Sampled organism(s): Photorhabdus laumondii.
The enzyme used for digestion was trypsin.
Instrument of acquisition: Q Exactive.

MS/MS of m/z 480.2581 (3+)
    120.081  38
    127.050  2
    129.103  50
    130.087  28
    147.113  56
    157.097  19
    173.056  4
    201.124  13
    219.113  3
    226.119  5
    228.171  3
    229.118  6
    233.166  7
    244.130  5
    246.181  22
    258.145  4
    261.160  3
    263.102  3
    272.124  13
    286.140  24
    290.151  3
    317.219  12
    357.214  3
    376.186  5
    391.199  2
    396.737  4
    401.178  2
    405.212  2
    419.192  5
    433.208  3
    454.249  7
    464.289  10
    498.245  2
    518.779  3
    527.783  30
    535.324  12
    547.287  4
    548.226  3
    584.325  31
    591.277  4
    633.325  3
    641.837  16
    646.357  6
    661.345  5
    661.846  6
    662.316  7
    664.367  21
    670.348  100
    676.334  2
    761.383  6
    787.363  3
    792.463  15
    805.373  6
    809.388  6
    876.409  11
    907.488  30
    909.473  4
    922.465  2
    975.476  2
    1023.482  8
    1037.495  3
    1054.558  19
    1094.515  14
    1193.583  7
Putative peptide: VGDLFDKEAFAVK (near certain, 99%)
Elemental formula: C67H103N15O20
Bonds covered: 12 of 12
Protein: Adenylosuccinate synthetase 2 (purA2, Q7MAX9)
Residues: 149-161
Taxon: Photorhabdus laumondii
Neutral mass: 1437.752 Da
Order taken from the database: none
Peaks accounted for:
147.113	y1
246.181	y2
317.219	y3
464.289	y4
535.324	y5
664.367	y6
792.463	y7
396.737	y7(2+)
907.488	y8
454.249	y8(2+)
1054.558	y9
527.783	y9(2+)
584.325	y10(2+)
641.837	y11(2+)
670.348	y12(2+)
157.097	b2
272.124	b3
975.476	b9
1193.583	b11
130.087	y1-NH3
228.171	y2-H2O
646.357	y6-H2O
518.779	y9-H2O(2+)
633.325	y11-NH3(2+)
661.345	y12-H2O(2+)
129.103	a2
244.130	a3
173.056	GD internal
201.124	DL-CO internal
219.113	AF internal
229.118	DL internal
233.166	LF-CO internal
258.145	KE internal
261.160	LF internal
263.102	FD internal
286.140	GDL internal
290.151	AFA internal
376.186	DLF internal
391.199	FDK internal
419.192	EAFA internal
433.208	GDLF internal
120.081	F immonium
661.846	y12-H2O(2+)+i